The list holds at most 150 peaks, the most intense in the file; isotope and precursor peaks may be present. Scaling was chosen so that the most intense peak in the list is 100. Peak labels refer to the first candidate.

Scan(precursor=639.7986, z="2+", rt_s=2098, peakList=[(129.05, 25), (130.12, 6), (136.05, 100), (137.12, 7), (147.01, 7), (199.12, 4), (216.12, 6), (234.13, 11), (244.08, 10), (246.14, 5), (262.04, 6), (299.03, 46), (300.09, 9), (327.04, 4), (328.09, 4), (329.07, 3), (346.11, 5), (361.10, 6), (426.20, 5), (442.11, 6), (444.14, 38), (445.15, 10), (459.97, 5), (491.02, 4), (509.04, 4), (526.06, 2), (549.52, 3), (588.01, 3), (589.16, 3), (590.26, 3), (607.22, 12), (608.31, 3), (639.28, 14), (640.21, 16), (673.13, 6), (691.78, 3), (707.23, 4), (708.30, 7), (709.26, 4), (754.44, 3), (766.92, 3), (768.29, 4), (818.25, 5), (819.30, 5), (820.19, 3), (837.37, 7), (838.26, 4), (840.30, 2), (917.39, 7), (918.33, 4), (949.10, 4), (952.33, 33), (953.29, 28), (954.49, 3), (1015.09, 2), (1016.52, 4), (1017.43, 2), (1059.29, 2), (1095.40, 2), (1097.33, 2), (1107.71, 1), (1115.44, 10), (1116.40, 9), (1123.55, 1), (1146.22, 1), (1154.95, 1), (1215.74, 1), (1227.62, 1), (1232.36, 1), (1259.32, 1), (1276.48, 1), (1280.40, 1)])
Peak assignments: a2 299.03, y4 444.14, y8 952.33, y1-H2O 129.05, y5 607.22, y4 iso1 445.15, y9 1115.44, y6 708.30, y1 147.01, y7 837.37, b3 442.11, y7-H2O 819.30, y4-H2O 426.20, y2 246.14, b2 327.04, y7 iso1 838.26, y6 iso1 709.26, y5-NH3 590.26, y7-H2O iso1 820.19, y5 iso1 608.31
First choice: YYDETYPTVK
Match confidence: 99%
PTMs: none | Theoretical neutral mass: 1277.5816 Da | Error: +0.8 ppm | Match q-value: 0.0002 | Neutral mass: 1277.583 Da | Stretches of unproven order: P7-T8

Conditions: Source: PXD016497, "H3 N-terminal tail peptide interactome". The origin of the sample is Xenopus laevis. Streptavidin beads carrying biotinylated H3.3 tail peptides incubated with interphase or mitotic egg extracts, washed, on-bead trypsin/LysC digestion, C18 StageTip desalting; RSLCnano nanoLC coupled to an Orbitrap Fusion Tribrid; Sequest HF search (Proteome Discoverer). Conditions of this sample: material: egg extract; extract: biotinylated H3.3 N-terminal tail peptide pull-down, streptavidin beads. Proteolysis was carried out with trypsin. Ions fragmented via HCD. Fragment m/z values are accurate only to about 0.5.